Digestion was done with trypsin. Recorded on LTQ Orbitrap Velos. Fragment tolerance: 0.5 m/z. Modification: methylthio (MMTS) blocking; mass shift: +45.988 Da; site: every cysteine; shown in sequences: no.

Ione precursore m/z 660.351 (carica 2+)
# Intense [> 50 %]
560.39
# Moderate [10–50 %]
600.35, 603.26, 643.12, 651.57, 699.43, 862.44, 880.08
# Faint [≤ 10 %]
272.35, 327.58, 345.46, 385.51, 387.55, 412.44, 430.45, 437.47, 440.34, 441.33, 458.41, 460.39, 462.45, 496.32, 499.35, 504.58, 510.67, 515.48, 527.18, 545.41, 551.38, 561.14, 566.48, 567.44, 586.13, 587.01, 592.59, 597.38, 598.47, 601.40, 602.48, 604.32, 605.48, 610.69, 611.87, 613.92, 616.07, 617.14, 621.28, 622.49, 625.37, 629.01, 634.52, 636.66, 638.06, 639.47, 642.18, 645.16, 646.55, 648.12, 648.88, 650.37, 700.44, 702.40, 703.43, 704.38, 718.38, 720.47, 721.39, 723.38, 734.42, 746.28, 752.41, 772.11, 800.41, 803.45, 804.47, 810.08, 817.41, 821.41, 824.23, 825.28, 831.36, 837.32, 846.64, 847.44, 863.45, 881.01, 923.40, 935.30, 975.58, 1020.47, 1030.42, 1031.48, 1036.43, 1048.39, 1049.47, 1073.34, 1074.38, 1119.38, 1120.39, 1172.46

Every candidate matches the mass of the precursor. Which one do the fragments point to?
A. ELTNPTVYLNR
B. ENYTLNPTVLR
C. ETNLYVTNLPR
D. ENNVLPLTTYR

Answer: C
Matched b and y ions by option: 3 for A, 3 for B, 15 for C and 3 for D.

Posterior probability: 0.99
Identified fragments:
440.34 → b4-H2O
499.35 → y4
600.35 → y5
601.40 → y5 M+1
603.26 → b5-H2O
621.28 → b5
651.57 → prec-H2O++
699.43 → y6
700.44 → y6 M+1
702.40 → b6-H2O
720.47 → b6
721.39 → b6 M+1
803.45 → b7-H2O
862.44 → y7
863.45 → y7 M+1
975.58 → y8